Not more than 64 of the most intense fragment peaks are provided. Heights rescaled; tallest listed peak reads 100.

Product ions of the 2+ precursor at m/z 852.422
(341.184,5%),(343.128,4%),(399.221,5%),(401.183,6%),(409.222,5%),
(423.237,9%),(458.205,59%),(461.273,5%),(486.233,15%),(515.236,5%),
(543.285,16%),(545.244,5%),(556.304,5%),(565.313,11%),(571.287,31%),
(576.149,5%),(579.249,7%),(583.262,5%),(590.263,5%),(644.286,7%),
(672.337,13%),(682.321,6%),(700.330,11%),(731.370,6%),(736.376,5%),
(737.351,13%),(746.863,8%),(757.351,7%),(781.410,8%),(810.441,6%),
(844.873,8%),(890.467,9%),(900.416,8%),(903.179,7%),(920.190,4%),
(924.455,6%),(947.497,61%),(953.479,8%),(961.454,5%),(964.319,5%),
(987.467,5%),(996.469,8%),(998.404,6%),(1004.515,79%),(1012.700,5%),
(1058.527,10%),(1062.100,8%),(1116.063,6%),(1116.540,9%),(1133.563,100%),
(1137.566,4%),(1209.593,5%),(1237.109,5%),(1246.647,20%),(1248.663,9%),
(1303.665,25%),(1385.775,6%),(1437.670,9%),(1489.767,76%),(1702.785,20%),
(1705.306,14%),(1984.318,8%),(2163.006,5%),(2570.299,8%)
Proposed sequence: DVWGIEGPID[Carbamidomethyl]AAFTR (good, 90%)
PTMs: carbamidomethylation on D10
Theoretical neutral mass: 1702.8315 Da
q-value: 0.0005
Protein match: Vitronectin (VTN, P04004)
Residues: 198-212
Taxon: Homo sapiens
Neutral mass: 1702.829 Da
Fragment assignments: b3 (401.183), y3 (423.237), b4 (458.205), WGIE internal (486.233), y5 (565.313), b5 (571.287), a6 (672.337), b6-H2O (682.321), b6 (700.330), y13-H2O++ (736.376), y6 (737.351), b7 (757.351), y8 (947.497), y9 (1004.515), y10-NH3 (1116.540), y10 (1133.563), y11 (1246.647), y12 (1303.665), y13 (1489.767)

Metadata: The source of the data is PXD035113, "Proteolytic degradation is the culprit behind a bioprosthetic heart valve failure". Sample species: Homo sapiens. Proteolysis: trypsin. The instrument was maXis.